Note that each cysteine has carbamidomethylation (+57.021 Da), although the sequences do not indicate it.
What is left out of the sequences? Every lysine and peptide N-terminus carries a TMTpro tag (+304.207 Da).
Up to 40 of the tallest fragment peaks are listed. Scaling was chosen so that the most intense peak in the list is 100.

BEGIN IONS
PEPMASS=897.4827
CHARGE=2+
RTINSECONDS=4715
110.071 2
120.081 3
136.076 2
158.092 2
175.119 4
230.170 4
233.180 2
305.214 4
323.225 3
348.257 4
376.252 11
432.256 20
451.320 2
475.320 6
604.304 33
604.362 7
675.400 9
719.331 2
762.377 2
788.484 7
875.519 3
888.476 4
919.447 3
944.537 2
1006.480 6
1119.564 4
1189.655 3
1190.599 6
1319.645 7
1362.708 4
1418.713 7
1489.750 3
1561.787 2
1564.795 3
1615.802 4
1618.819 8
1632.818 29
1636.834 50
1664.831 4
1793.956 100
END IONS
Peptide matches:
1. AVEALSSLDGDLSGR [0.99]
Modifications: only the fixed ones | Formula: C69[13C]7H129N19[15N]2O28 | Calculated mass: 1792.9491 Da | Share of listed intensity explained: 67% | Termini: one end was not made by the enzyme | Residues the ladder does not order: S7-L8, G10-D11, L12-G14
Assigned peaks: y1-NH3 at 158.092 | y1 at 175.119 | cleaved tag at 305.214 | a1 at 348.257 | b1 at 376.252 | y4 at 432.256 | b2 at 475.320 | y6 at 604.304 | b3 at 604.362 | b4 at 675.400 | y7 at 719.331 | b5 at 788.484 | b6 at 875.519 | precursor-H2O++ at 888.476 | y9 at 919.447 | b7-H2O at 944.537 | y10 at 1006.480 | y11 at 1119.564 | y12 at 1190.599 | y13 at 1319.645 | b11 at 1362.708 | y14 at 1418.713 | precursor at 1793.956

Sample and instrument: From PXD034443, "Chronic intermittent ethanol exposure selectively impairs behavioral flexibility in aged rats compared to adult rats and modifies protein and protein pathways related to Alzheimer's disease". Sample origin: Rattus norvegicus. Experimental condition: material: hippocampus; time: aged (70 weeks old at start); tmt mix: ethanol gavage and water gavage rats; fraction: 20. Protease for the digest: trypsin. Instrument of acquisition: Q Exactive HF.